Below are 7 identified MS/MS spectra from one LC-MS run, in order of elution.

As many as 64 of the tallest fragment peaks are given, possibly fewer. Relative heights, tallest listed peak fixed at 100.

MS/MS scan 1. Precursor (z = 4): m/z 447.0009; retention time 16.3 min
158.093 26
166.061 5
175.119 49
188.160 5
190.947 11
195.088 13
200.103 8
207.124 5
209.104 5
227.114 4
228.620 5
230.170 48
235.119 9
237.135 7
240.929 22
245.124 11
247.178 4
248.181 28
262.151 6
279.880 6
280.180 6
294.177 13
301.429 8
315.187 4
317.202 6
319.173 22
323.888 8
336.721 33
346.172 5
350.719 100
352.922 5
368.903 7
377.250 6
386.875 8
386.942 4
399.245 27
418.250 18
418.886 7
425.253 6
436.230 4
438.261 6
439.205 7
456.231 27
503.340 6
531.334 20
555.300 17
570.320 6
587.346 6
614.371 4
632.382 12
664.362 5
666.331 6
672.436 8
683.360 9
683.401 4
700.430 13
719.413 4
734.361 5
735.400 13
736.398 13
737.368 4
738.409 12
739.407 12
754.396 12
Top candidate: (tmt)-RGGSLPPHAQVHGSR
Probability: 0.99
Assigned peaks: 158.093 -> y1-NH3, 175.119 -> y1, 195.088 -> int. HG, 200.103 -> int. AQ, 207.124 -> int. PH-CO, 209.104 -> int. HA, 228.620 -> y4++, 230.170 -> intact tag, 235.119 -> int. PH, 237.135 -> int. VH, 245.124 -> y2-NH3, 262.151 -> y2, 294.177 -> b4++, 319.173 -> y3, 350.719 -> b5++, 399.245 -> b6++, 436.230 -> int. HAQV, 439.205 -> y4-NH3, 456.231 -> y4, 555.300 -> y5, 570.320 -> b4-NH3, 587.346 -> b4, 666.331 -> y6-NH3, 672.436 -> a5, 683.360 -> y6, 683.401 -> b5-NH3, 700.430 -> b5, 737.368 -> y7-NH3, 754.396 -> y7

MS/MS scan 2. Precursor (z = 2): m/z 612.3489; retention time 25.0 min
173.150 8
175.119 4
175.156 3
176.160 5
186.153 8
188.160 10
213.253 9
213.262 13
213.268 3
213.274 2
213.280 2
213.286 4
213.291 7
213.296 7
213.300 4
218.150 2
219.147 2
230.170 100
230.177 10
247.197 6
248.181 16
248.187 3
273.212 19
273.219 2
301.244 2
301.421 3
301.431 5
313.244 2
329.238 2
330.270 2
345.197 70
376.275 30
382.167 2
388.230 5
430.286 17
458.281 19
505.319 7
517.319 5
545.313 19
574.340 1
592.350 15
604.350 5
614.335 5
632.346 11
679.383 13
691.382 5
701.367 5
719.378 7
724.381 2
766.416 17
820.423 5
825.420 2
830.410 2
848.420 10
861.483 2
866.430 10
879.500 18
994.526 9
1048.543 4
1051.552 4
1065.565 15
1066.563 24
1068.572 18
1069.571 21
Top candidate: (tmt)-DLSSSEK(tmt)
Probability: 0.99
Assigned peaks: 230.170 -> intact tag, 345.197 -> b1, 376.275 -> y1, 430.286 -> a2, 458.281 -> b2, 505.319 -> y2, 517.319 -> a3, 545.313 -> b3, 574.340 -> y3-H2O, 592.350 -> y3, 604.350 -> a4, 614.335 -> b4-H2O, 632.346 -> b4, 679.383 -> y4, 691.382 -> a5, 701.367 -> b5-H2O, 719.378 -> b5, 766.416 -> y5, 820.423 -> a6, 830.410 -> b6-H2O, 848.420 -> b6, 861.483 -> y6-H2O, 879.500 -> y6

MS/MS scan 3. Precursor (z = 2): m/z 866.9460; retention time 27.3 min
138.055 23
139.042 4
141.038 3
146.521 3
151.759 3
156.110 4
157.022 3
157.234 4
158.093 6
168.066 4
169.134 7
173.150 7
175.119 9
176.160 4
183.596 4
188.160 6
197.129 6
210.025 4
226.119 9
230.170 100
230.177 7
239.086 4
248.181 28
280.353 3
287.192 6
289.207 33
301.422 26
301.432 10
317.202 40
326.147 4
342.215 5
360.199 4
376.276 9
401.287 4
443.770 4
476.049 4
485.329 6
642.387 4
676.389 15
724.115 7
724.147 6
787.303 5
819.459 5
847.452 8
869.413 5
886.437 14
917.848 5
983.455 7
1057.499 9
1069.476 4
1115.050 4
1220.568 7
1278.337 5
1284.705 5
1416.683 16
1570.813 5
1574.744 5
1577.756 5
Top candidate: (tmt)-SPVYGNPQETAQGR
Probability: 0.90
Assigned peaks: 158.093 -> y1-NH3, 175.119 -> y1, 230.170 -> intact tag, 289.207 -> a1, 317.202 -> b1, 360.199 -> y3, 485.329 -> a3, 676.389 -> b4, 819.459 -> a6, 847.452 -> b6, 869.413 -> y8-NH3, 886.437 -> y8, 983.455 -> y9-NH3, 1057.499 -> y10, 1220.568 -> y11, 1416.683 -> y13

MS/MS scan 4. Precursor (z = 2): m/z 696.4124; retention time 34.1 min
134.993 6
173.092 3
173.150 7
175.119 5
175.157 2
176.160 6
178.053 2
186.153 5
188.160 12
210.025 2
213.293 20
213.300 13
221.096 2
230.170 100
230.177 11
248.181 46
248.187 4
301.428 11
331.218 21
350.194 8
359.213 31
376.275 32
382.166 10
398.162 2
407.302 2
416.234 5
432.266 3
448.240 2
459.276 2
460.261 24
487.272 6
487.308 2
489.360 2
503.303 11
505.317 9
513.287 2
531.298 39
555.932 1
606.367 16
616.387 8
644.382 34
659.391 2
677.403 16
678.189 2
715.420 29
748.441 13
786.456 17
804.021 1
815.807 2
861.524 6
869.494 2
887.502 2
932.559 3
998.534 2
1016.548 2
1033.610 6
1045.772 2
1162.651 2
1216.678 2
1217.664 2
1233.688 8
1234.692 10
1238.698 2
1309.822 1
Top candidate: (tmt)-ETALAATEK(tmt)
Probability: 0.99
Assigned peaks: 173.092 -> int. TA, 230.170 -> intact tag, 331.218 -> a1, 359.213 -> b1, 376.275 -> y1, 432.266 -> a2, 460.261 -> b2, 487.308 -> y2-H2O, 503.303 -> a3, 505.317 -> y2, 513.287 -> b3-H2O, 531.298 -> b3, 606.367 -> y3, 616.387 -> a4, 644.382 -> b4, 659.391 -> y4-H2O, 677.403 -> y4, 715.420 -> b5, 748.441 -> y5, 786.456 -> b6, 861.524 -> y6, 869.494 -> b7-H2O, 887.502 -> b7, 932.559 -> y7, 998.534 -> b8-H2O, 1016.548 -> b8, 1033.610 -> y8

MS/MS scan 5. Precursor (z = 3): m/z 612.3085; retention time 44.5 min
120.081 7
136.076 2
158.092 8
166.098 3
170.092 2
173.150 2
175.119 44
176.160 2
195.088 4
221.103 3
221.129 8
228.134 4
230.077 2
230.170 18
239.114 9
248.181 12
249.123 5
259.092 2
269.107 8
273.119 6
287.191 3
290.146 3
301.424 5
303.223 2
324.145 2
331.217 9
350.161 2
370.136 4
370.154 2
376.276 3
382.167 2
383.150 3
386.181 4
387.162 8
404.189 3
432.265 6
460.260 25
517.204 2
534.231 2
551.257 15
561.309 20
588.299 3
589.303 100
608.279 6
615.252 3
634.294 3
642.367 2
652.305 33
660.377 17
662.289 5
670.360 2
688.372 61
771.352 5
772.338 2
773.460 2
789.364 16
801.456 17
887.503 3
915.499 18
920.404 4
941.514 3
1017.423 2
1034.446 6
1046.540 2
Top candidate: (tmt)-TEEVINMHTFNDR
Probability: 0.90
Assigned peaks: 120.081 -> immonium F, 158.092 -> y1-NH3, 175.119 -> y1, 221.103 -> int. HT-H2O, 221.129 -> int. TF-CO, 228.134 -> int. IN, 230.077 -> int. ND, 230.170 -> intact tag, 239.114 -> int. HT, 249.123 -> int. TF, 259.092 -> int. EE, 269.107 -> int. MH, 273.119 -> y2-NH3, 290.146 -> y2, 303.223 -> a1, 331.217 -> b1, 370.154 -> int. MHT, 383.150 -> int. NMH, 386.181 -> y3-H2O, 387.162 -> y3-NH3, 404.189 -> y3, 432.265 -> a2, 460.260 -> b2, 534.231 -> y4-NH3, 551.257 -> y4, 561.309 -> a3, 589.303 -> b3, 634.294 -> y5-H2O, 652.305 -> y5, 660.377 -> a4, 670.360 -> b4-H2O, 688.372 -> b4, 771.352 -> y6-H2O, 772.338 -> y6-NH3, 773.460 -> a5, 789.364 -> y6, 801.456 -> b5, 887.503 -> a6, 915.499 -> b6, 920.404 -> y7, 1017.423 -> y8-NH3, 1034.446 -> y8, 1046.540 -> b7

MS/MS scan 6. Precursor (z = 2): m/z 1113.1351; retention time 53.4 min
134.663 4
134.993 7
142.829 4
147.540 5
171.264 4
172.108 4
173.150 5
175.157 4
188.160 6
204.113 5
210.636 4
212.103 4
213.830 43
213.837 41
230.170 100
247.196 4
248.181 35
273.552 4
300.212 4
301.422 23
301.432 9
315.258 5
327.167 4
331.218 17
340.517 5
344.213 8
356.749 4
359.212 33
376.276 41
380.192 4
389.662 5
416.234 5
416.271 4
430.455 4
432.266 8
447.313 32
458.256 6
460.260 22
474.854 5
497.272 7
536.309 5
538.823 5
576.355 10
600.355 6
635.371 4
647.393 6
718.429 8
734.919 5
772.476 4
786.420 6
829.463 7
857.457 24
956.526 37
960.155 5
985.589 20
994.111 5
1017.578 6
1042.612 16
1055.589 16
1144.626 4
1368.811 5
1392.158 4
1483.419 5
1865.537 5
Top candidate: (tmt)-ETPAGTAVVQGPGLAAEAK(tmt)
Probability: 0.99
Assigned peaks: 212.103 -> int. GPG, 230.170 -> intact tag, 327.167 -> int. TPAG, 331.218 -> a1, 359.212 -> b1, 376.276 -> y1, 432.266 -> a2, 447.313 -> y2, 460.260 -> b2, 497.272 -> int. PAGTAV, 576.355 -> y3, 635.371 -> y11++, 647.393 -> y4, 718.429 -> y5, 786.420 -> b6, 829.463 -> a7, 857.457 -> b7, 956.526 -> b8, 985.589 -> y8, 1042.612 -> y9, 1055.589 -> b9, 1368.811 -> y12

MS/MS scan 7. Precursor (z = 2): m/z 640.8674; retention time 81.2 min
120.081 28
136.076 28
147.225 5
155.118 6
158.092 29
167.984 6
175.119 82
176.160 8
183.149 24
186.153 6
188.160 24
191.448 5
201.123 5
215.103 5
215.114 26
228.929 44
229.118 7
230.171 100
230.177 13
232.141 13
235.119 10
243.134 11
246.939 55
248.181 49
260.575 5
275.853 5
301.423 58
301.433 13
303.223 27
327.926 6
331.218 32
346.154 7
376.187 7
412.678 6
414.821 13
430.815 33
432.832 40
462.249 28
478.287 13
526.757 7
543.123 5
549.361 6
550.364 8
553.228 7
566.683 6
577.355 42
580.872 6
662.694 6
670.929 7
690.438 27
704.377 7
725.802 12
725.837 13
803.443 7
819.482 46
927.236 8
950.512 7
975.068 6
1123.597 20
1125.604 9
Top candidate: (tmt)-TFVLEVMGR
Probability: 0.99
Assigned peaks: 120.081 -> immonium F, 158.092 -> y1-NH3, 175.119 -> y1, 215.114 -> y2-NH3, 230.171 -> intact tag, 232.141 -> y2, 303.223 -> a1, 331.218 -> b1, 346.154 -> y3-NH3, 462.249 -> y4, 478.287 -> b2, 549.361 -> a3, 577.355 -> b3, 690.438 -> b4, 704.377 -> y6, 803.443 -> y7, 819.482 -> b5, 950.512 -> y8

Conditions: The sample was prepared from Mus musculus. Hippocampus extracted with RIPA; insoluble pellet in 8 M urea/2% SDS, in-gel digestion, TMT labeling, basic pH RP-HPLC into 80 fractions, 2.5 h C18 nanoLC gradient, Q Exactive HF data-dependent MS/MS. The sample: run type: fraction series; material: hippocampus; time: 12 months of age; extract: RIPA-insoluble fraction (8 M urea, 2% SDS); tmt mix: wild type and N40K transgenic; fraction: 34. Enzyme used for proteolysis: trypsin. Instrument: Q Exactive HF, HCD.